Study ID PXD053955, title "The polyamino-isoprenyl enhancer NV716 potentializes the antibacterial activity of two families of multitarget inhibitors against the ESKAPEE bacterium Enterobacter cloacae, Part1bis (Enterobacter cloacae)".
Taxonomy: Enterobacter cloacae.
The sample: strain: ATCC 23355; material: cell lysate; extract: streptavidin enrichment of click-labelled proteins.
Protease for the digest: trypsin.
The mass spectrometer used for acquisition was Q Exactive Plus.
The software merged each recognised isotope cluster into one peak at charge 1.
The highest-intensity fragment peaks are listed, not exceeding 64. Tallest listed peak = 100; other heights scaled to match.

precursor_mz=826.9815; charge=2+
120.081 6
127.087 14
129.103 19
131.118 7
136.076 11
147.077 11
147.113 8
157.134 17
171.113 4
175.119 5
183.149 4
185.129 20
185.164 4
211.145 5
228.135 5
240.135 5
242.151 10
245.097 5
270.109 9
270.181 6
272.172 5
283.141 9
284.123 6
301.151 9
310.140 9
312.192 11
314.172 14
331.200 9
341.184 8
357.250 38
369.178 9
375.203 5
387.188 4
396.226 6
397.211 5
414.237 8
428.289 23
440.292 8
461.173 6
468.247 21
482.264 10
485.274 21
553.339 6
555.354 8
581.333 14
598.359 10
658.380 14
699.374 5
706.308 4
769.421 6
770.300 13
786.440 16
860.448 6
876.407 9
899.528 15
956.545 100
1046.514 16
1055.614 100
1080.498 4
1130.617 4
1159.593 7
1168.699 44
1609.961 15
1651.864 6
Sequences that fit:
1. ALEK[Carbamyl]IVGLQTEAPLK - strong
Modified residues: carbamylation on K4
Chemical formula: C74H129N19O23
Calculated monoisotopic mass: 1651.9509 Da
Error: -1.5 ppm
Explained intensity: 66%
Stretches of unproven order: A1-L2, T10-E11, P13-L14
Assigned peaks:
y1 147.113
y3 357.250
y4 428.289
y6 658.380
y7 786.440
y8 899.528
y9 956.545
y10 1055.614
y11 1168.699
b2 185.129
b3 314.172
b4 485.274
b5 598.359
y1-H2O 129.103
b4-NH3 468.247
b5-NH3 581.333
a2 157.134
int GL 171.113
int PL-CO 183.149
int PL 211.145
int LQ 242.151
int IVG 270.181
int EK[Carbamyl]-H2O 283.141
int EK[Carbamyl] 301.151
int LEK[Carbamyl]-H2O 396.226
int LEK[Carbamyl] 414.237